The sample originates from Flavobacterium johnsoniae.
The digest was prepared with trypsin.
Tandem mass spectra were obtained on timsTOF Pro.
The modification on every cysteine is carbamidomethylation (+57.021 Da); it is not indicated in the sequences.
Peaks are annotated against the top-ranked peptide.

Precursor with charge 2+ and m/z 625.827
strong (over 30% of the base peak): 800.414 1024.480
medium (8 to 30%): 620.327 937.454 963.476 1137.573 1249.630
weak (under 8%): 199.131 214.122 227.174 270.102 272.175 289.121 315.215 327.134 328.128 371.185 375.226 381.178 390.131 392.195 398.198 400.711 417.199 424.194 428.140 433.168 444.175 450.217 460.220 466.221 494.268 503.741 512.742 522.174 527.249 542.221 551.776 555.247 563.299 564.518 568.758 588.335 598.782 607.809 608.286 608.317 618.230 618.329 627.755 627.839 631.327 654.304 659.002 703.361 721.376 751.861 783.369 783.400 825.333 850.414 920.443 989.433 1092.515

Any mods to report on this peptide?
No, none to report.

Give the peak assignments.
450.217 [y4], 563.299 [y5 +L], 620.327 [y6 +G], 721.376 [y7 +T], 850.414 [y8 +E], 937.454 [y9 +S], 1024.480 [y10 +S], 512.742 [y10++], 1137.573 [y11 +I], 227.174 [b2 +LI], 631.327 [b6], 703.361 [y7-H2O], 417.199 [y8-NH3++], 460.220 [y9-H2O++], 503.741 [y10-H2O++]

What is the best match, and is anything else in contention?
LISSETGLSSEK (0.99)

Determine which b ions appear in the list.
b2 and b6.